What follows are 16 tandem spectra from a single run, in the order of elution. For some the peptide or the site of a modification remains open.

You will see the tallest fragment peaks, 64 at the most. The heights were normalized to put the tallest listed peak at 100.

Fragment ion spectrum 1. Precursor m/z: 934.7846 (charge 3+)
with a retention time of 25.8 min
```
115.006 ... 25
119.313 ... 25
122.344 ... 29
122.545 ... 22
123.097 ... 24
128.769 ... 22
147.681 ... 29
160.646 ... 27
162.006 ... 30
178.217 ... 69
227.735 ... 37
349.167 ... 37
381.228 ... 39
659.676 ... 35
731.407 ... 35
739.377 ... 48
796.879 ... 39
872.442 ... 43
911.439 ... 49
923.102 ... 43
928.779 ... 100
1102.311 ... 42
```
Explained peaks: no assignments
Likeliest peptide: no peptide assigned

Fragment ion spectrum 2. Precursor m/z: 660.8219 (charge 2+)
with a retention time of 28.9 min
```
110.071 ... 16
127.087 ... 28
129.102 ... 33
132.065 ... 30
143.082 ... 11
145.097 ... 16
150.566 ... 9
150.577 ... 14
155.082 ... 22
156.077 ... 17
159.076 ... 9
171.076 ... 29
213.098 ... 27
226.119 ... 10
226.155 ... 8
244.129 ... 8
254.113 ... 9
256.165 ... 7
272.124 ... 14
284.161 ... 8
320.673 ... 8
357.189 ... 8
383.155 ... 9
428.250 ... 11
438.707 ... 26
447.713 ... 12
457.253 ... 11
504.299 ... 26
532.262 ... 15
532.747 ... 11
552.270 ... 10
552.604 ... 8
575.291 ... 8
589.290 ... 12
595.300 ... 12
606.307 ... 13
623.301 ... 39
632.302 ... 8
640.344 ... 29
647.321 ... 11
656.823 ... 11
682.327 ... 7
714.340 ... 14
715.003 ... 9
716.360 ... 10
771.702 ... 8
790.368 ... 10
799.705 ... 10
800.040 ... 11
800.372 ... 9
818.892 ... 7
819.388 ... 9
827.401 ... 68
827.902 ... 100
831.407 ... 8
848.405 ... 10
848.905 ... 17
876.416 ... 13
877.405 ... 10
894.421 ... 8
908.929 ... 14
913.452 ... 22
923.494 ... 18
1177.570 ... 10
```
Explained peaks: no assignments
Likeliest peptide: unassigned

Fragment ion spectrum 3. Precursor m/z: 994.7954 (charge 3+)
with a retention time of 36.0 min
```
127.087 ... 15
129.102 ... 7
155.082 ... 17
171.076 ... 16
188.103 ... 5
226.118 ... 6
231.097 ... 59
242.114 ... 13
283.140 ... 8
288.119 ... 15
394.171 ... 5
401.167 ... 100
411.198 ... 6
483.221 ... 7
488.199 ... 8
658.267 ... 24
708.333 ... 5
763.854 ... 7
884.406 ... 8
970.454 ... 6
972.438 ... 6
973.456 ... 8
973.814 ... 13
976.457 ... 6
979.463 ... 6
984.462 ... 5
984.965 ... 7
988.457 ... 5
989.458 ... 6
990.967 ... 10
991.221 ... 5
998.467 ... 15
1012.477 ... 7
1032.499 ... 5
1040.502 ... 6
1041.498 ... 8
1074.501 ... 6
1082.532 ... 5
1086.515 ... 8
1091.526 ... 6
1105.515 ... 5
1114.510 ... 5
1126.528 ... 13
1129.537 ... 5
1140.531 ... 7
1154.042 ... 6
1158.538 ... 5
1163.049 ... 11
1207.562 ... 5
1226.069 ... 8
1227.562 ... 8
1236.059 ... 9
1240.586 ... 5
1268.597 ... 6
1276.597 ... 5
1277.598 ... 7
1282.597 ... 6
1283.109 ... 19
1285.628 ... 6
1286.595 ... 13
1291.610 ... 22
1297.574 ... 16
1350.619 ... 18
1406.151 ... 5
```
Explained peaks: no assignments
Likeliest peptide: no confident match

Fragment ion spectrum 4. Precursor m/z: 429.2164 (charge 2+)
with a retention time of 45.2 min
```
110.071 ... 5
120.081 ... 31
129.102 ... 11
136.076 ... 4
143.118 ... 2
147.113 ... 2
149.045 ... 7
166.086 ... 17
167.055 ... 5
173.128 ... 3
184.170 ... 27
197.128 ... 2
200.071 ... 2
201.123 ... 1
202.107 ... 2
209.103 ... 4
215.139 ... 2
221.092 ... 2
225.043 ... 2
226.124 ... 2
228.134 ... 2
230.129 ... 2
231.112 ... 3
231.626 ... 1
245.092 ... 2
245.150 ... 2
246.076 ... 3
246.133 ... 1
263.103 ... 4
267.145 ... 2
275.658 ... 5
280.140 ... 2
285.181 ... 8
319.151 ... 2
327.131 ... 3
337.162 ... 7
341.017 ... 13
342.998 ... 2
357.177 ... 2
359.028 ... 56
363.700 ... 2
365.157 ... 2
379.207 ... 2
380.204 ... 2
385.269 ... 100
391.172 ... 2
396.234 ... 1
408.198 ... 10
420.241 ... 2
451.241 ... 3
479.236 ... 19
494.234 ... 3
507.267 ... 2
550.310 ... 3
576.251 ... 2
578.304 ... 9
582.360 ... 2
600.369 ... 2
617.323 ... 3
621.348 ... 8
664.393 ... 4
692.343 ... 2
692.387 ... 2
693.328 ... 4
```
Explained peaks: 166.086 is y(1) +F | 337.162 is b(3) +AQH | 408.198 is b(4) +A | 479.236 is b(5) +A | 578.304 is b(6) +V | 692.343 is b(7) +N | 263.103 is y(2)-NH3 | 319.151 is b(3)-H2O | 391.172 is b(4)-NH3 | 380.204 is a(4) | 451.241 is a(5) | 550.310 is a(6) | 280.140 is int(HAA) | 379.207 is int(HAAV) | 110.071 is imm H | 120.081 is imm F
Likeliest peptide: AQHAAVNF
Estimated confidence: 0.90
Also possible: n/a
PTMs: none
Organism: Homo sapiens

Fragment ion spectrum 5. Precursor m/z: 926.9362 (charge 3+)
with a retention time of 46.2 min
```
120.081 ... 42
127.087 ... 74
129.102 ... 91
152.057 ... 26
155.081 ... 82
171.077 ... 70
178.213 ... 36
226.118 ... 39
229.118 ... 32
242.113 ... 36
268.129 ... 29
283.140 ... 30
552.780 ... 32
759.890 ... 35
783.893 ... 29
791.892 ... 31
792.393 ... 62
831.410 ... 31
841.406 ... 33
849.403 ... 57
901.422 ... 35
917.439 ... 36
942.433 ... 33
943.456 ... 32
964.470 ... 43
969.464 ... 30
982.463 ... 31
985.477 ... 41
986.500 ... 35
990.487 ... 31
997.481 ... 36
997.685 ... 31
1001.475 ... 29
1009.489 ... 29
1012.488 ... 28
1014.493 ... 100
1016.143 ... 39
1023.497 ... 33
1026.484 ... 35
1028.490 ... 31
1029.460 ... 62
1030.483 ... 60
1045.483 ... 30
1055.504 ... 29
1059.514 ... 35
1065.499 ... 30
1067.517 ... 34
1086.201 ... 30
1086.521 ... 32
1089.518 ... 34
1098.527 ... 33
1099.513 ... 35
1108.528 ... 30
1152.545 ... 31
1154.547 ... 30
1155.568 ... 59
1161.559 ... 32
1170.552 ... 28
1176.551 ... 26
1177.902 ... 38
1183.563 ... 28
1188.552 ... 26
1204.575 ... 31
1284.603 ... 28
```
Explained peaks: no assignments
Likeliest peptide: unassigned

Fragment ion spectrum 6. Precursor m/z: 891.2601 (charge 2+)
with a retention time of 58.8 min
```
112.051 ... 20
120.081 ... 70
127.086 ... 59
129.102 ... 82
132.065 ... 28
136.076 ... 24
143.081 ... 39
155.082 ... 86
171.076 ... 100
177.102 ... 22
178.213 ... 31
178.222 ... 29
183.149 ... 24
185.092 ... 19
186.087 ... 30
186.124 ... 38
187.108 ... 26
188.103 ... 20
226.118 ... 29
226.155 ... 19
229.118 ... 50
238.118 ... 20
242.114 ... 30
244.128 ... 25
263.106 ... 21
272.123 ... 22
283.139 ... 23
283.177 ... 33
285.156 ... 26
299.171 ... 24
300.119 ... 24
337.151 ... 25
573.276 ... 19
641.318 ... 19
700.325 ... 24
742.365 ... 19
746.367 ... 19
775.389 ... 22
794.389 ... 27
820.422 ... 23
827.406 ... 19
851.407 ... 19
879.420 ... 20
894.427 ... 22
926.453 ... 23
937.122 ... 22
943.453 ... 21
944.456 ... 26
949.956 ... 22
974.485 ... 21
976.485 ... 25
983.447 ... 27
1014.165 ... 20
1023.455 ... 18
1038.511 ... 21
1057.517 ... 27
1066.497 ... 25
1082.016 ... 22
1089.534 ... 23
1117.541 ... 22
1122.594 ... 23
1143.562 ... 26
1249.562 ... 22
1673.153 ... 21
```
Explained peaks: no assignments
Likeliest peptide: no reliable match

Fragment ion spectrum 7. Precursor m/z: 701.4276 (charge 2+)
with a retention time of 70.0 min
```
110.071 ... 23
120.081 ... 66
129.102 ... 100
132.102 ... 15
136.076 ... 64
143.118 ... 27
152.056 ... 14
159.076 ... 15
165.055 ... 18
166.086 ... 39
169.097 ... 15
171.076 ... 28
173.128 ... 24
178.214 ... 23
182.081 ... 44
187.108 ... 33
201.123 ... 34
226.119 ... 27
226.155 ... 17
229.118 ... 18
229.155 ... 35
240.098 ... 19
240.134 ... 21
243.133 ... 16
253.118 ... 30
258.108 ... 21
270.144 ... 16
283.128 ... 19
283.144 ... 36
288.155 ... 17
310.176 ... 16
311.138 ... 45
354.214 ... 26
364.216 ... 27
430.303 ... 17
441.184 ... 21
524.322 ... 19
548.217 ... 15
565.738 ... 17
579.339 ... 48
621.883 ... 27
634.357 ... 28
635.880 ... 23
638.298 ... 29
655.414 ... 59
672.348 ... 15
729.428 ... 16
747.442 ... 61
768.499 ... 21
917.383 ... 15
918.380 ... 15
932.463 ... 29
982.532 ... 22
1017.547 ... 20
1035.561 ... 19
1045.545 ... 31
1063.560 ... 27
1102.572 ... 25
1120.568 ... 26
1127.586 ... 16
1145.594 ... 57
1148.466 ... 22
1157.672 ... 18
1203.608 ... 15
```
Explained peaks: 132.102 is y(1) +L | 430.303 is y(4) +KGI | 655.414 is y(6) +PQ | 768.499 is y(7) +I | 201.123 is b(2) +LS | 634.357 is b(6) | 747.442 is b(7) +I | 1157.672 is b(11) | 579.339 is b(11)++ | 635.880 is b(12)++ +I | 729.428 is b(7)-H2O | 173.128 is a(2) | 354.214 is int(PQK) | 524.322 is int(PQKGI) | 120.081 is imm F
Likeliest peptide: LSTGFKIPQKGIL
Estimated confidence: 0.95
Also possible: n/a
PTMs: none
Organism: Homo sapiens

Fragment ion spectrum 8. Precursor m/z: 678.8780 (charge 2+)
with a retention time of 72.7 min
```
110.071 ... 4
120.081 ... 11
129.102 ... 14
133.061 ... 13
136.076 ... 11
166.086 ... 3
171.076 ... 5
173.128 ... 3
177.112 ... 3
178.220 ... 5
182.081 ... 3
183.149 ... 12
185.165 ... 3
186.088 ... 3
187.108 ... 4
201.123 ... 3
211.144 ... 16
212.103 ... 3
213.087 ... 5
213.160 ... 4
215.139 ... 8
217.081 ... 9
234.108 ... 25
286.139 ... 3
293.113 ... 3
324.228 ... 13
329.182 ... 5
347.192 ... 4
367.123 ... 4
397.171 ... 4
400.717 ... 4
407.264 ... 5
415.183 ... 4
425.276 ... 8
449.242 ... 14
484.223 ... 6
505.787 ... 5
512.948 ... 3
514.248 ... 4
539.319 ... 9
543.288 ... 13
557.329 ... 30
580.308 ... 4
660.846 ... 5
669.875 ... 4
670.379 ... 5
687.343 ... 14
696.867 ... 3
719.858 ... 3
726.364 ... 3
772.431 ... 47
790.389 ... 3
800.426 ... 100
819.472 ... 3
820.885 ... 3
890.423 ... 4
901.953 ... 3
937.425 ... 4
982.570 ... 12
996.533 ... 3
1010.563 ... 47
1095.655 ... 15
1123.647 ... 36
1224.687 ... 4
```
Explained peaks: 133.061 is y(1) +N | 234.108 is y(2) +T | 347.192 is y(3) +L | 557.329 is y(5) +PL | 543.288 is b(5) | 687.343 is b(7) +SG | 800.426 is b(8) +I | 400.717 is b(8)++ | 449.242 is b(9)++ +P | 1010.563 is b(10) +L | 505.787 is b(10)++ | 1123.647 is b(11) +L | 1224.687 is b(12) +T | 217.081 is y(2)-NH3 | 329.182 is y(3)-H2O | 539.319 is y(5)-H2O | 772.431 is a(8) | 982.570 is a(10) | 1095.655 is a(11) | 669.875 is precursor-H2O++ | 183.149 is int(IP-CO) | 211.144 is int(IP) | 215.139 is int(LT) | 286.139 is int(AVD) | 324.228 is int(IPL) | 425.276 is int(PLLT) | 670.379 is precursor-H2O++ isotope
Likeliest peptide: RTAVDSGIPLLTN
Estimated confidence: 0.98
Also possible: n/a
PTMs: none
Organism: Homo sapiens

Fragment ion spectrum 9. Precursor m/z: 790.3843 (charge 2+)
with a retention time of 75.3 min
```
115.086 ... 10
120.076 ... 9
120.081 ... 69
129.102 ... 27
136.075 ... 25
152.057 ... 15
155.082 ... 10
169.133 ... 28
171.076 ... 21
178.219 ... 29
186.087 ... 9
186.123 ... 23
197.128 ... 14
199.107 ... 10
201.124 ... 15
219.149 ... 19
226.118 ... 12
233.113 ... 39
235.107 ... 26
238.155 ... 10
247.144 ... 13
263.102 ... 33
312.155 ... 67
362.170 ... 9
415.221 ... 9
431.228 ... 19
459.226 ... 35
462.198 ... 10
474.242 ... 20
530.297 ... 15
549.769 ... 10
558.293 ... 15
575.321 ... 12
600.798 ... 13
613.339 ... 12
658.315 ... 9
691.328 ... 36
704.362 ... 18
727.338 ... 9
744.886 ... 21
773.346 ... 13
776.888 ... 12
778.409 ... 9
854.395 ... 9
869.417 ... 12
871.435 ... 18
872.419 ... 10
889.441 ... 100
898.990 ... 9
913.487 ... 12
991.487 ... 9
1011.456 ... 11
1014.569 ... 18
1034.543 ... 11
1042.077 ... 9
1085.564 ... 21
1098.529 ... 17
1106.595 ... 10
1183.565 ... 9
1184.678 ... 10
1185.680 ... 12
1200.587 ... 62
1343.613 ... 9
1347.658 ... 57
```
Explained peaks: 233.113 is y(2) +VD | 691.328 is y(6) | 186.123 is b(2) +GK | 575.321 is b(5) +IEF | 704.362 is b(6) +E | 889.441 is b(8) +GQ | 1085.564 is b(10) +PV | 1200.587 is b(11) +D | 600.798 is b(11)++ | 1347.658 is b(12) +F | 362.170 is y(3)-H2O | 558.293 is b(5)-NH3 | 871.435 is b(8)-H2O | 872.419 is b(8)-NH3 | 1183.565 is b(11)-NH3 | 169.133 is int(PV-CO) | 186.087 is int(GQ) | 197.128 is int(PV) | 219.149 is int(FV-CO) | 226.118 is int(QP) | 235.107 is int(DF-CO) | 247.144 is int(FV) | 263.102 is int(DF) | 312.155 is int(PVD) | 459.226 is int(PVDF) | 462.198 is int(FEGQ) | 120.081 is imm F
Likeliest peptide: GKIEFEGQPVDFVD
Estimated confidence: 0.95
Also possible: n/a
PTMs: none
Organism: Homo sapiens

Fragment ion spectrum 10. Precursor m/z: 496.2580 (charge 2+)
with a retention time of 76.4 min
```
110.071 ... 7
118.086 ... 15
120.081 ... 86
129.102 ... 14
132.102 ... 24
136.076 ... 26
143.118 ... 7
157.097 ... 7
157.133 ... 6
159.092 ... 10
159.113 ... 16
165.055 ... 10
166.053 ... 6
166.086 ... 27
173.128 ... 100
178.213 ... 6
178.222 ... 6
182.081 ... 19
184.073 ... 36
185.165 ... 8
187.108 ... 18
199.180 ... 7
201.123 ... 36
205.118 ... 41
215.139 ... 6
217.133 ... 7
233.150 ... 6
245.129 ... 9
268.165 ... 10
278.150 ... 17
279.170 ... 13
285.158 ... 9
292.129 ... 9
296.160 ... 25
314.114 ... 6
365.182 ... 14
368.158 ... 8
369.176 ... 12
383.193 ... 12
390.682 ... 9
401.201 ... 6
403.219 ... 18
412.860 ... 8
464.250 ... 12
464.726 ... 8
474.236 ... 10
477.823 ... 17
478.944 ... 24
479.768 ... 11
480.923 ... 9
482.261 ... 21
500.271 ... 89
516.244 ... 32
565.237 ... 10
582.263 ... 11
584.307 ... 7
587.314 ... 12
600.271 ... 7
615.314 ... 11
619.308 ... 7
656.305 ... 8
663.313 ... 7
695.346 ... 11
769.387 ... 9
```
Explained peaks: 118.086 is y(1) +V | 205.118 is y(2) +S | 403.219 is y(4) +PT | 500.271 is y(5) +P | 201.123 is b(2) +SL | 187.108 is y(2)-H2O | 482.261 is y(5)-H2O | 474.236 is b(5)-H2O | 769.387 is b(8)-H2O | 173.128 is a(2) | 278.150 is int(PPT-H2O) | 292.129 is int(FGS) | 296.160 is int(PPT) | 383.193 is int(SPPT) | 120.081 is imm F
Likeliest peptide: SLFGSPPTSV
Estimated confidence: 0.98
Also possible: n/a
PTMs: none

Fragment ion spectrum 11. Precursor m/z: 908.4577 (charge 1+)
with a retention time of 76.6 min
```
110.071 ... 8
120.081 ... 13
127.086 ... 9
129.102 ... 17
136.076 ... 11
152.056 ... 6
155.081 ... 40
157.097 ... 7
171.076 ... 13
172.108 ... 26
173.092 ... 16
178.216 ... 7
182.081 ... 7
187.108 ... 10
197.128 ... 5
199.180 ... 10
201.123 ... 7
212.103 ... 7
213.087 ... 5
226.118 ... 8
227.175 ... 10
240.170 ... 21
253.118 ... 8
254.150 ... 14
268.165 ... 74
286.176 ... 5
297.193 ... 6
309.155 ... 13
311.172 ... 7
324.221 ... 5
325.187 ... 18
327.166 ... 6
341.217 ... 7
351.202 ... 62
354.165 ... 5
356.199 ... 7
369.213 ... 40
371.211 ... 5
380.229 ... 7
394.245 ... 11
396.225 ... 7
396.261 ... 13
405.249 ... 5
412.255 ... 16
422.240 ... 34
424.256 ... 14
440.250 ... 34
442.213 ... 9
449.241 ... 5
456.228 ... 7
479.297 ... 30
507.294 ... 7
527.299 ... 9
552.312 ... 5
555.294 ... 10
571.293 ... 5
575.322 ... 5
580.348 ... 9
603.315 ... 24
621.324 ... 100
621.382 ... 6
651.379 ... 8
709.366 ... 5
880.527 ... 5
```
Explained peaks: 182.081 is y(1) +Y | 253.118 is y(2) +A | 354.165 is y(3) +T | 621.324 is y(6) +PGL | 157.097 is b(2) +VG | 442.213 is b(5) +MPG | 555.294 is b(6) +L | 449.241 is y(4)-H2O | 603.315 is y(6)-H2O | 709.366 is b(8)-H2O | 129.102 is a(2) | 527.299 is a(6) | 268.165 is int(PGL) | 286.176 is int(LTA) | 369.213 is int(PGLT) | 440.250 is int(PGLTA) | 136.076 is imm Y
Likeliest peptide: VGMPGLTAY
Estimated confidence: 0.95
Also possible: n/a
PTMs: none
Organism: Homo sapiens

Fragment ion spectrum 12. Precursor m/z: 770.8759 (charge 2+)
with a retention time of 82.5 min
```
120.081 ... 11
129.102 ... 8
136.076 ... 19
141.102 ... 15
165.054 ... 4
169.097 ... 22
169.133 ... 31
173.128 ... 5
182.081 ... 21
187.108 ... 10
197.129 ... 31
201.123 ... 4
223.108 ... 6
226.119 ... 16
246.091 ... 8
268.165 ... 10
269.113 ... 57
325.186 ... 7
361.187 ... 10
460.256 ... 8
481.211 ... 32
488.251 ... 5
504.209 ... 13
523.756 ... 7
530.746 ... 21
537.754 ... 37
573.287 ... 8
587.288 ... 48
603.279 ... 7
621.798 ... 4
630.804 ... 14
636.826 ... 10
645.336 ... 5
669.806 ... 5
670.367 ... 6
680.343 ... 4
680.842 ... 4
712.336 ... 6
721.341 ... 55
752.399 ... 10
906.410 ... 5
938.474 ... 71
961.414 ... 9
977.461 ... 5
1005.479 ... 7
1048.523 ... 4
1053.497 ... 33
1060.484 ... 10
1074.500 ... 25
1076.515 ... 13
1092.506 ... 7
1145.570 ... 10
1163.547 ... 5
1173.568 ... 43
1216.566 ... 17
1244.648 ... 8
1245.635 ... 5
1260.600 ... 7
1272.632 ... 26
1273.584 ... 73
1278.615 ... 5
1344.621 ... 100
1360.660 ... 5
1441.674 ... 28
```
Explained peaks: no assignments
Likeliest peptide: unknown

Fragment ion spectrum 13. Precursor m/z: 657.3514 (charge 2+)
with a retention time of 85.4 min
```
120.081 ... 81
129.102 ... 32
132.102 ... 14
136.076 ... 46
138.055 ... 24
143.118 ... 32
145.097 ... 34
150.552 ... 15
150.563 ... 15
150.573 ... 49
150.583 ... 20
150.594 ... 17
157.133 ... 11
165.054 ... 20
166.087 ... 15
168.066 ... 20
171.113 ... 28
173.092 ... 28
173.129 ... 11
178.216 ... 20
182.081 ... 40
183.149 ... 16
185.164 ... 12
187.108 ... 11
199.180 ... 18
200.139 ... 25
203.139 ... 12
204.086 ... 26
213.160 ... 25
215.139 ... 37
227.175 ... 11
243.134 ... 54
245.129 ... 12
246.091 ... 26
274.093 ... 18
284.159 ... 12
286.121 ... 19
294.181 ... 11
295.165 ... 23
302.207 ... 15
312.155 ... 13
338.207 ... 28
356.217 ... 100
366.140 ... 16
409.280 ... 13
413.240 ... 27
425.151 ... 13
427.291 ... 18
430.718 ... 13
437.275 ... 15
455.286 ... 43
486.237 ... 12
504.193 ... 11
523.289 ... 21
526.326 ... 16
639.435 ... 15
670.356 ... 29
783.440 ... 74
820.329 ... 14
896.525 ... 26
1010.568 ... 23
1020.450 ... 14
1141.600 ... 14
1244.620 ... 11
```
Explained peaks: 294.181 is y(2) +FK | 523.289 is y(4) +TQ | 670.356 is y(5) +F | 783.440 is y(6) +L | 896.525 is y(7) +I | 1010.568 is y(8) +N | 1141.600 is y(9) +M | 173.092 is b(2) +AT | 129.102 is y(1)-H2O | 286.121 is b(3)-H2O | 145.097 is a(2) | 120.081 is imm F
Likeliest peptide: ATMNILFTQFK
Estimated confidence: 0.99
Also possible: n/a
PTMs: none
Organism: Homo sapiens

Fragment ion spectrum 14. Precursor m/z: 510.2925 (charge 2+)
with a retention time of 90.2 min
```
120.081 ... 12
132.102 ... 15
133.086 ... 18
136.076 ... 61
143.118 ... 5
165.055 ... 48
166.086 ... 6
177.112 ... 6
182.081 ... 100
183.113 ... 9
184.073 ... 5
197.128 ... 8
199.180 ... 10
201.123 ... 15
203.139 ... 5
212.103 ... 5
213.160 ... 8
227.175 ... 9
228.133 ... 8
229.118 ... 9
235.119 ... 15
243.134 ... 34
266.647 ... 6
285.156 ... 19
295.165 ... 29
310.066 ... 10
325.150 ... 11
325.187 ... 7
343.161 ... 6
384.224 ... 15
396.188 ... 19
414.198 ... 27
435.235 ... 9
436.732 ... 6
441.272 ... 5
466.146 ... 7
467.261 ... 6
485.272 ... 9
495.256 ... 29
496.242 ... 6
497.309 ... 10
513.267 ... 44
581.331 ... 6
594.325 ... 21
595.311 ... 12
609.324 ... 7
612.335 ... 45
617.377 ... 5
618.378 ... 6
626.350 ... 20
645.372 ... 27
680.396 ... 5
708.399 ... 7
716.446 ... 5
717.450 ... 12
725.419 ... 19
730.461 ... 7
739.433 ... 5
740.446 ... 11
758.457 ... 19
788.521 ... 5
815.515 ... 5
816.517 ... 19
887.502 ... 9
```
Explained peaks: 182.081 is y(1) +Y | 295.165 is y(2) +L | 229.118 is b(2) +EV | 343.161 is b(3) +N | 414.198 is b(4) +A | 513.267 is b(5) +V | 612.335 is b(6) +V | 725.419 is b(7) +L | 325.150 is b(3)-H2O | 396.188 is b(4)-H2O | 495.256 is b(5)-H2O | 496.242 is b(5)-NH3 | 594.325 is b(6)-H2O | 595.311 is b(6)-NH3 | 708.399 is b(7)-NH3 | 201.123 is a(2) | 485.272 is a(5) | 199.180 is int(LL-CO) | 213.160 is int(VL) | 227.175 is int(LL) | 285.156 is int(VNA) | 384.224 is int(VNAV) | 136.076 is imm Y
Likeliest peptide: EVNAVVLLY
Estimated confidence: 0.65
Also possible: QVADVVLIY, 0.30
The fragments do not clearly separate these candidates.

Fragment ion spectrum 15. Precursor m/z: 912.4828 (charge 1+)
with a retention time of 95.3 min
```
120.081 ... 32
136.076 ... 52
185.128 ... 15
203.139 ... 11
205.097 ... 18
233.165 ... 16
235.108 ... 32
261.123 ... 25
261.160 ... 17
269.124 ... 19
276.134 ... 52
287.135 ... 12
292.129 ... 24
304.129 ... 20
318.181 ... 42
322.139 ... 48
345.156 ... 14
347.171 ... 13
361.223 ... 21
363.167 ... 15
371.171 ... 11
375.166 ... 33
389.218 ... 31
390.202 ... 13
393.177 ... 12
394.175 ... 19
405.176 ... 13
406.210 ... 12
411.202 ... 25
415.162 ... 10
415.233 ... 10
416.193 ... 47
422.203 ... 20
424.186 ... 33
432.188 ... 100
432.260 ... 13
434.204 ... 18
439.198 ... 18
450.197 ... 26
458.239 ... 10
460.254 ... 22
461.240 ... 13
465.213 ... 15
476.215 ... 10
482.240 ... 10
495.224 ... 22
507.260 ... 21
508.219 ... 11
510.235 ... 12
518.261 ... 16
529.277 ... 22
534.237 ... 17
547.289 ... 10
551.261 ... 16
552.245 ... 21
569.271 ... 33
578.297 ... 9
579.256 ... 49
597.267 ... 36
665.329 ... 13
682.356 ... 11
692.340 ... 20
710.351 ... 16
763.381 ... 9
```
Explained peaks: 203.139 is y(2) +AL | 322.139 is b(3) +SAY | 393.177 is b(4) +A | 450.197 is b(5) +G | 597.267 is b(6) +F | 710.351 is b(7) +L | 185.128 is y(2)-H2O | 375.166 is b(4)-H2O | 432.188 is b(5)-H2O | 579.256 is b(6)-H2O | 692.340 is b(7)-H2O | 763.381 is b(8)-H2O | 422.203 is a(5) | 569.271 is a(6) | 682.356 is a(7) | 276.134 is int(AGF) | 292.129 is int(YAG) | 318.181 is int(GFL) | 363.167 is int(AYAG) | 389.218 is int(AGFL) | 439.198 is int(YAGF) | 120.081 is imm F | 136.076 is imm Y
Likeliest peptide: SAYAGFLAL
Estimated confidence: 0.95
Also possible: n/a
PTMs: none
Organism: Homo sapiens

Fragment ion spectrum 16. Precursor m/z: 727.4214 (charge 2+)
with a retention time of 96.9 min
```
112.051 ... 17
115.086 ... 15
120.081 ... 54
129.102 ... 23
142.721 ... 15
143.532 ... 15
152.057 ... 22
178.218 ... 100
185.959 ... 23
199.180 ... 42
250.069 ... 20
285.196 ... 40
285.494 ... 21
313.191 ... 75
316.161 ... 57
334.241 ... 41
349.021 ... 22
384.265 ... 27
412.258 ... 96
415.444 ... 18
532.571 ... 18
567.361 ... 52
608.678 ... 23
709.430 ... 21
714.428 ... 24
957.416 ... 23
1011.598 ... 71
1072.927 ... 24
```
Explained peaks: no assignments
Likeliest peptide: no peptide assigned

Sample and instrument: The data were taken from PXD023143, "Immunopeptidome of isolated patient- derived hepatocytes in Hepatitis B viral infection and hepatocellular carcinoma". The sample was taken from Homo sapiens. The sample: extract: HLA-I bound peptides (immunoprecipitation). The experiment did not involve protease digestion of the sample. These are HCD spectra acquired on Orbitrap Fusion Lumos.